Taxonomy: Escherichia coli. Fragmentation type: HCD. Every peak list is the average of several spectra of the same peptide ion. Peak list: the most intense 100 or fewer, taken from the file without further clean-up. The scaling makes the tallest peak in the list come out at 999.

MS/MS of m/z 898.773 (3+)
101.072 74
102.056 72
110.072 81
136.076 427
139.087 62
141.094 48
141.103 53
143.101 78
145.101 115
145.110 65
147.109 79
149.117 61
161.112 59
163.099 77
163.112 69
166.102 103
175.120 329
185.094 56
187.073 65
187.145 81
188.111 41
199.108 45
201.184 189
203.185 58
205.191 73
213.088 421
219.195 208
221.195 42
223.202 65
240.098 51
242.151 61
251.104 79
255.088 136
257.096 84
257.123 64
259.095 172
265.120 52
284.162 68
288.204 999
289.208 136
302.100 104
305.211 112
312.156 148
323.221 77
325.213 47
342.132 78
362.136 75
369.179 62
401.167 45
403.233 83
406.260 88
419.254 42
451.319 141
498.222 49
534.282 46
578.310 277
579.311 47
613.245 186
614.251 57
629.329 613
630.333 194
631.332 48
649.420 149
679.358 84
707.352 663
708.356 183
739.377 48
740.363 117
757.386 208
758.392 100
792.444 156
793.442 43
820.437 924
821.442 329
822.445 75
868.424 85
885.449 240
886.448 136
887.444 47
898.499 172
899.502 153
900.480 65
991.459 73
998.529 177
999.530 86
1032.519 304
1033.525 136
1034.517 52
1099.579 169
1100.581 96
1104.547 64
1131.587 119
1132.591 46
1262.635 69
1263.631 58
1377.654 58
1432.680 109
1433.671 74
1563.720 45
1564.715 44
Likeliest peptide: [iTRAQ8plex]-TGDEIPDVGEDYTLQQPEDIR [confident]
Chemical formula: C108[13C]7H180N29[15N]O44
Calculated mass: 2693.2975 Da
Share of listed intensity explained: 74%
Bond coverage: 16 of 20
Residues whose order the peaks leave open: G2-D3, P6-D7, G9-E10, P17-E18
Matched peaks: 101.072: Imm-Q; 102.056: Imm-E; 136.076: Imm-Y; 175.120: y(1); 185.094: int. PD-CO; 187.073: int. GE; 213.088: int. PD; 242.151: int. LQ; 257.123: int. QQ; 265.120: int. YT; 288.204: y(2); 289.208: y(2) 13C; 302.100: int. GDE; 305.211: cleaved tag; 312.156: int. PDV; 342.132: int. PED; 369.179: int. PDVG; 401.167: int. DVGE; 403.233: y(3); 406.260: b(1); 498.222: int. PDVGE; 578.310: b(3); 579.311: b(3) 13C; 613.245: int. PDVGED; 614.251: int. PDVGED 13C; 629.329: y(5); 630.333: y(5) 13C; 631.332: y(5) 13C2; 679.358: a(4); 707.352: b(4); 708.356: b(4) 13C; 739.377: y(6)-H2O; 740.363: y(6)-NH3; 757.386: y(6); 758.392: y(6) 13C; 792.444: a(5); 793.442: a(5) 13C; 820.437: b(5); 821.442: b(5) 13C; 822.445: b(5) 13C2; 868.424: y(7)-NH3; 885.449: y(7); 886.448: y(7) 13C; 887.444: y(7) 13C2; 998.529: y(8); 999.530: y(8) 13C; 1032.519: b(7); 1033.525: b(7) 13C; 1034.517: b(7) 13C2; 1099.579: y(9); 1100.581: y(9) 13C; 1131.587: b(8); 1132.591: b(8) 13C; 1262.635: y(10); 1263.631: y(10) 13C; 1377.654: y(11); 1432.680: b(11); 1433.671: b(11) 13C; 1563.720: y(13); 1564.715: y(13) 13C